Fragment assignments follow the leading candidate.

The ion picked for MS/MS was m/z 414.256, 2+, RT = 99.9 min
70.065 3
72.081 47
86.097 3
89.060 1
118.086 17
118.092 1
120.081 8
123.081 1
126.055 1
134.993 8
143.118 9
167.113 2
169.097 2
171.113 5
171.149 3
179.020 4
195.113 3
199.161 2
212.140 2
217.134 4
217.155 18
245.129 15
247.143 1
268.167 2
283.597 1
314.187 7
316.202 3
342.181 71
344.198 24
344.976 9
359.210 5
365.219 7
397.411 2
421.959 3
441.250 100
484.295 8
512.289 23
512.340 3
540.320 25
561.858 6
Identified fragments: y1 (118.086), y2 (217.155), b2 (171.113), b3 (268.167), b4 (365.219), b5 (512.289), a2 (143.118), a5 (484.295), PPF internal (342.181), PFV internal (344.198), PPFV internal (441.250), PPFVV internal (540.320), Imm-P (70.065), Imm-V (72.081), Imm-F (120.081)
Candidate: VAPPFVVV [0.99]
PTMs: none; Chemical formula: C42H66N8O9; Theoretical neutral mass: 826.4953 Da; Share of listed intensity explained: 80%; Source protein: Cytochrome b-c1 complex subunit 8 (Uqcrq, Q9CQ69); Location: 49-56; Measured neutral mass: 826.497 Da

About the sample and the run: Sample: Mus musculus. The sample: strain: CBB6F1; material: mandible (dentary); genotype: wild type; treatment: post-mortem at 21 °C; time: 24 h post-mortem. Peptides were generated by digestion with trypsin. Instrument | Q Exactive.